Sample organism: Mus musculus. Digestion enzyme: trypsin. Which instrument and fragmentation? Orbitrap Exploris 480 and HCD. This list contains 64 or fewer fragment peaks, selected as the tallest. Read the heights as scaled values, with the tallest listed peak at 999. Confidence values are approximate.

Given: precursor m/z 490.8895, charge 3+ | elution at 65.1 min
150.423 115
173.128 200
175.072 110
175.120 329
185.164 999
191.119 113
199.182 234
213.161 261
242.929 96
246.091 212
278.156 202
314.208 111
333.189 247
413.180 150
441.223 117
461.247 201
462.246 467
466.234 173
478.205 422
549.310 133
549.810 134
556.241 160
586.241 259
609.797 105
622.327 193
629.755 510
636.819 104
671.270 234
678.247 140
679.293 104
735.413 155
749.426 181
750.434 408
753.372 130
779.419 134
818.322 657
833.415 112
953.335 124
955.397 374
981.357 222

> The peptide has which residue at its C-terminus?
That is lysine (K).

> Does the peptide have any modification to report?
Negative.

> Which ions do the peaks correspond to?
| m/z | ion |
|---|---|
| 185.164 | a2 |
| 213.161 | b2 |
| 278.156 | y2 |
| 441.223 | y3 |
| 478.205 | y7^2 |
| 556.241 | y4 |
| 586.241 | y9^2 |
| 629.755 | y10^2 |
| 671.270 | y5 |
| 679.293 | y11^2 |
| 955.397 | y7 |

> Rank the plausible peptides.
1. LVSSEHFDDYMK | 99%

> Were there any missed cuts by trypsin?
No missed sites.

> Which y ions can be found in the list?
y2, y3, y4, y5, y7, y9, y10 and y11.

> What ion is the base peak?
Ion: a2. m/z: 185.164. Corresponds to the first 2 residues (LV), charge 1+, minus CO.

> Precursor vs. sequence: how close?
Theoretical m/z = 490.8905, thus error = -2.0 ppm.